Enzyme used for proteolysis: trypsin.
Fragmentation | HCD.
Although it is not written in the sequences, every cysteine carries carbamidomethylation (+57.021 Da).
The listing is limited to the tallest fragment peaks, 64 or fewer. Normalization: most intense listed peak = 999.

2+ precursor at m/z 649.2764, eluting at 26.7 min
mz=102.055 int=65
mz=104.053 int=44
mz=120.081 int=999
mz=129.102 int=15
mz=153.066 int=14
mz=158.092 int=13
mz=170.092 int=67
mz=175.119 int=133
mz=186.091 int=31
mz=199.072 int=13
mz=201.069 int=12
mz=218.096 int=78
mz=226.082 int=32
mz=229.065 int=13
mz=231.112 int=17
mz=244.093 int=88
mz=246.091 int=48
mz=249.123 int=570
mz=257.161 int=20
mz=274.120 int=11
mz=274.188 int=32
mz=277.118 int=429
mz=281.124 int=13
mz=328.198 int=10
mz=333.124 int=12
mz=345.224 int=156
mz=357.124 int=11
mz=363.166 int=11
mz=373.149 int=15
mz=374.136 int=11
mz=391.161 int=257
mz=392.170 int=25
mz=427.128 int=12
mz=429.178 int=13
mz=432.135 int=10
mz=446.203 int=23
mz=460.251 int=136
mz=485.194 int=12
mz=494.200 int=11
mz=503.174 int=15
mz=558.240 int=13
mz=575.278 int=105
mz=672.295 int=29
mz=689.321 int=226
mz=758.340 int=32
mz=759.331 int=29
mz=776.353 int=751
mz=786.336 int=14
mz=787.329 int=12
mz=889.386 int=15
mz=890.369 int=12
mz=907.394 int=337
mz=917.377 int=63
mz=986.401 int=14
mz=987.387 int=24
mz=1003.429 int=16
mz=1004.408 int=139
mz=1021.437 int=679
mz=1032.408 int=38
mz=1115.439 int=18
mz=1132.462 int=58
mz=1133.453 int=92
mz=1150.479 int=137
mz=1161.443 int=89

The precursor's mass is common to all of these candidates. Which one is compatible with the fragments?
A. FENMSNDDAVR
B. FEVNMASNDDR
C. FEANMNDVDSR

Choose A, FENMSNDDAVR. Per candidate, the matched b and y ions number 12 for A, 4 for B and 4 for C.

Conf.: 99%
Fragment assignments: 102.055: imm(E), 104.053: imm(M), 120.081: imm(F), 158.092: y(1)-NH3, 175.119: y(1), 218.096: int NM-CO, 226.082: int EN-H2O, 244.093: int EN, 246.091: int NM, 249.123: a(2), 257.161: y(2)-NH3, 274.188: y(2), 277.118: b(2), 328.198: y(3)-NH3, 333.124: int NMS, 345.224: y(3), 363.166: a(3), 373.149: b(3)-H2O, 374.136: b(3)-NH3, 391.161: b(3), 432.135: int SNDD, 460.251: y(4), 575.278: y(5), 672.295: y(6)-NH3, 689.321: y(6), 758.340: y(7)-H2O, 759.331: y(7)-NH3, 776.353: y(7), 889.386: y(8)-H2O, 890.369: y(8)-NH3, 907.394: y(8), 1003.429: y(9)-H2O, 1004.408: y(9)-NH3, 1021.437: y(9), 1132.462: y(10)-H2O, 1133.453: y(10)-NH3, 1150.479: y(10)